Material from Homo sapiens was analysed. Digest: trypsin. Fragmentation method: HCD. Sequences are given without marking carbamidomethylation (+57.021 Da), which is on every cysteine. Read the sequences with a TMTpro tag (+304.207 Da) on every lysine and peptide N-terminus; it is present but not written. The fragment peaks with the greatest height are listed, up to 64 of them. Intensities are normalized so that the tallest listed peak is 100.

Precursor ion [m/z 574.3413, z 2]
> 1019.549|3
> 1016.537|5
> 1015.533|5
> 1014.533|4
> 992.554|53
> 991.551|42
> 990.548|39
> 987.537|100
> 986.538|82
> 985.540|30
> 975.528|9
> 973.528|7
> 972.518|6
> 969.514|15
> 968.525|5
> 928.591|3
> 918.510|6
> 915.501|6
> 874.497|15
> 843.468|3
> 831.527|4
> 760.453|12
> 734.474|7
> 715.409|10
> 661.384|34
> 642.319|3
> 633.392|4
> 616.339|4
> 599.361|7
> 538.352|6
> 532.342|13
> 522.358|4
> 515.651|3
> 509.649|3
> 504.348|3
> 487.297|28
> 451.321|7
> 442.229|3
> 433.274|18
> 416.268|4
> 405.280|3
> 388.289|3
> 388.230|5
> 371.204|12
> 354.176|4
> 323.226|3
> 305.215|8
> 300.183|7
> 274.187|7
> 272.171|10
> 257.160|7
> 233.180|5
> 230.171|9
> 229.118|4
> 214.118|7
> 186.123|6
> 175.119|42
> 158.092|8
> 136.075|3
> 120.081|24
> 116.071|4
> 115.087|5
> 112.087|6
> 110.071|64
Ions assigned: y1 at 175.119, y2 at 274.187, y3 at 388.230, y4 at 487.297, y5 at 616.339, y6 at 715.409, b1 at 433.274, b2 at 532.342, b3 at 661.384, b4 at 760.453, b5 at 874.497, y1-17 at 158.092, y2-17 at 257.160, y3-17 at 371.204, a1 at 405.280, a2 at 504.348, a3 at 633.392, internal VEVN at 442.229, immonium R-17 at 112.087, cleaved tag at 305.215
What it could be:
#1 QVEVNVR - confident
Molecular formula: C43[13C]7H87N13[15N]2O15
Mass error: -0.1 ppm
Matched intensity: 28%
Backbone bonds with an ion: 6 of 6
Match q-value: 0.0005
Source protein: Hepatocyte growth factor-regulated tyrosine kinase substrate (HGS, O14964)
Residues: 99-105
Protein's organism: Homo sapiens
Observed mass: 1146.668 Da
Stretches of unproven order: none